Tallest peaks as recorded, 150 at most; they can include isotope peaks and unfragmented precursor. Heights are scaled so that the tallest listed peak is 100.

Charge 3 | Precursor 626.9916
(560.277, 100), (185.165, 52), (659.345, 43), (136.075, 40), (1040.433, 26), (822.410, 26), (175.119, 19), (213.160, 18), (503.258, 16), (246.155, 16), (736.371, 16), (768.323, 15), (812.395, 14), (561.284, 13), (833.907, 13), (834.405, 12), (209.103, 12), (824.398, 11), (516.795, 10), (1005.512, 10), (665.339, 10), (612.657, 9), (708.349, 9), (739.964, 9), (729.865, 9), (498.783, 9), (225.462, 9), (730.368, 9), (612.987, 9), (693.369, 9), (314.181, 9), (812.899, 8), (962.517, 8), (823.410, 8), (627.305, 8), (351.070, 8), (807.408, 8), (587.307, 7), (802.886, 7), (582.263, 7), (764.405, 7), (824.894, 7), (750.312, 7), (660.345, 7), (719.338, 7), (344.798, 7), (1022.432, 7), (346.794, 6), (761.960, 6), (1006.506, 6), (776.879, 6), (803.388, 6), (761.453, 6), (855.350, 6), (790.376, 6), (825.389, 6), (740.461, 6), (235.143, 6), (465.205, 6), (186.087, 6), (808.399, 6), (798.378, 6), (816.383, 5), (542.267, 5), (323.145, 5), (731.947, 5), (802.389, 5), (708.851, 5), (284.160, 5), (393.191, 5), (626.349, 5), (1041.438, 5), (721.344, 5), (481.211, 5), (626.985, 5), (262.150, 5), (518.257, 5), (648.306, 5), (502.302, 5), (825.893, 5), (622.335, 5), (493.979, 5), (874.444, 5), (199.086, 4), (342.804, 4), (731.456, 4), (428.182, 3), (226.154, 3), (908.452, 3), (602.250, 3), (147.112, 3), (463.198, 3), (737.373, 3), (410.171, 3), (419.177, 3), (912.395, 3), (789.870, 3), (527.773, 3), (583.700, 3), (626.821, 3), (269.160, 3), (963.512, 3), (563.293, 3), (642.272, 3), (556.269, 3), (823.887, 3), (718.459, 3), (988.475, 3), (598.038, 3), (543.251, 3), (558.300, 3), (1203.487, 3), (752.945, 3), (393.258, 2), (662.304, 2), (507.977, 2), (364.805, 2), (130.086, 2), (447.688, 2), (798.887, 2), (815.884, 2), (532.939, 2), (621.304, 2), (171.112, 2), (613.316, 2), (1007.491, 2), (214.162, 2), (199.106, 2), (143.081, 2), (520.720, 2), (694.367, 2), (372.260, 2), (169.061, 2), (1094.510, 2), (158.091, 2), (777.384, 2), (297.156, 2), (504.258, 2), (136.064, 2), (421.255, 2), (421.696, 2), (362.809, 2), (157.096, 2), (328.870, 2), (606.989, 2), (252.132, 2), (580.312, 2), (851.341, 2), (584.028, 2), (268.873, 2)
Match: VIAHGK(carb)DH(ox)PTAATKMSR
Assignment confidence: 30%
Next best: anything else (70%)
Measured neutral mass: 1877.953 Da
Peaks accounted for: 185.165 a2 | 175.119 y1 | 213.160 b2 | 833.907 y15^2 | 834.405 y15^2+i | 729.865 y13^2 | 730.368 y13^2+i | 693.369 y6 | 962.517 y9 | 764.405 b7 | 393.191 y3 | 721.344 y13-17^2 | 262.150 y2 | 622.335 y5 | 789.870 y14-17^2 | 963.512 y9+i | 393.258 a4 | 214.162 b2+i | 694.367 y6+i | 158.091 y1-17 | 421.255 b4

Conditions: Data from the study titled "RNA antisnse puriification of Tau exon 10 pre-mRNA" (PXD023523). Sampled organism(s): Homo sapiens. Peptides were generated by digestion with trypsin. Note that the data were acquired on Q Exactive HF with HCD fragmentation.